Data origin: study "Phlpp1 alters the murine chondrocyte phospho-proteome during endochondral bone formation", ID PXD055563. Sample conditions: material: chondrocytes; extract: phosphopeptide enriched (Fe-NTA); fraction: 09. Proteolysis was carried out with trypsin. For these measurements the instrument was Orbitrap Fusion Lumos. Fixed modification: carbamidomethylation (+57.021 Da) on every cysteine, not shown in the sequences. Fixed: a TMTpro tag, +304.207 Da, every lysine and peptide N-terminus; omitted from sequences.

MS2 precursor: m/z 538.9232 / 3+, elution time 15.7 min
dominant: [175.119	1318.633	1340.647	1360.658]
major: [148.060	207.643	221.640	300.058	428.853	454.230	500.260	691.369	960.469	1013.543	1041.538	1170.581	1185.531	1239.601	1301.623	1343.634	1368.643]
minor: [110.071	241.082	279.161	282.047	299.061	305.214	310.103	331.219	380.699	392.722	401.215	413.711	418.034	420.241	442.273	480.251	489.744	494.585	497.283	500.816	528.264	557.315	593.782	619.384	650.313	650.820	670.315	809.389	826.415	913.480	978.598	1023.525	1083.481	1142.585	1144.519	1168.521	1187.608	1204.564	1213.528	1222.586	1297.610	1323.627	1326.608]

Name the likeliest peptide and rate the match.
DRDS[Phospho]AEPERR, confident, 99%

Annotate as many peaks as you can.
y1 = 175.12, y4^2+ = 279.16, intact tag = 305.21, y2 = 331.22, b4-H3PO4^2+ = 380.70, y7-H3PO4^2+ = 413.71, b1 = 420.24, y4 = 557.32, b8-H3PO4^2+ = 593.78, b3 = 691.37, y7-H3PO4 = 826.42, b6-H3PO4 = 960.47

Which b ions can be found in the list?
b1 and b3.

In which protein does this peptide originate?
Paired amphipathic helix protein Sin3b (Sin3b, Q62141), residues 677 to 686.

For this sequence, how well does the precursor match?
Against the calculated m/z of 538.9234, the error is -0.4 ppm.